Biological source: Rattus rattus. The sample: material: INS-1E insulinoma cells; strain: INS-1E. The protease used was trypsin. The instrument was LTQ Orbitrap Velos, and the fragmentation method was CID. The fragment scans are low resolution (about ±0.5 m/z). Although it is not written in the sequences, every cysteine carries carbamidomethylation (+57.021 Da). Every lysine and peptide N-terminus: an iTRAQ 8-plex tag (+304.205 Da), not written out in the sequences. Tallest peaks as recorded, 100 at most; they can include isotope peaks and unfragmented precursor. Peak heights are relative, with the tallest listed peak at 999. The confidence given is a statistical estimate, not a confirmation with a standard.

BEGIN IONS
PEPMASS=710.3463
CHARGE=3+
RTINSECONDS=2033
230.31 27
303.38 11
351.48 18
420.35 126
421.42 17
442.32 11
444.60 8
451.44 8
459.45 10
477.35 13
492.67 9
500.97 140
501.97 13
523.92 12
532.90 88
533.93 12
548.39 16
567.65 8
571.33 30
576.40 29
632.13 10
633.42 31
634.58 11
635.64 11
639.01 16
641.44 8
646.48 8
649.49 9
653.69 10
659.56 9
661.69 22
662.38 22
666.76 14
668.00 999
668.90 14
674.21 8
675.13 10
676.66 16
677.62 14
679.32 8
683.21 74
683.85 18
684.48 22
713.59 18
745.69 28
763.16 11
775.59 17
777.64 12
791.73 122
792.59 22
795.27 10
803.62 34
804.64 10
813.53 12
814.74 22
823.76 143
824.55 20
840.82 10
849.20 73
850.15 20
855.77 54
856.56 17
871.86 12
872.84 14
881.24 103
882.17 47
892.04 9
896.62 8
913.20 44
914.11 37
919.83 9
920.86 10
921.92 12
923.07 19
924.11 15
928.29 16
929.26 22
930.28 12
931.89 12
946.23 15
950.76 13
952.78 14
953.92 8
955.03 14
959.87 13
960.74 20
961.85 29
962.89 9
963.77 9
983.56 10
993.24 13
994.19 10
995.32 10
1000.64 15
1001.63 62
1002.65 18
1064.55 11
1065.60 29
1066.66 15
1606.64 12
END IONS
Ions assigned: 230.31 y3²⁺, 420.35 b1, 421.42 b1+i, 532.90 y8²⁺, 571.33 y4-NH3, 576.40 b3, 633.42 b4, 634.58 b4+i, 684.48 y5-NH3, 803.62 b6, 804.64 b6+i, 855.77 y15²⁺, 1065.60 b8, 1066.66 b8+i
Best hit: DGVGAVM[Oxidation]DSM[Oxidation]ELERQR - 99%
Modified residues: oxidation on M7 and oxidation on M10; Elemental formula: C78[13C]7H145N26[15N]O32S2; Calculated monoisotopic mass: 2128.0196 Da; Error: -1.2 ppm; Matched intensity: 15%; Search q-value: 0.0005; Protein: Elongation factor G, mitochondrial (Gfm1, Q07803)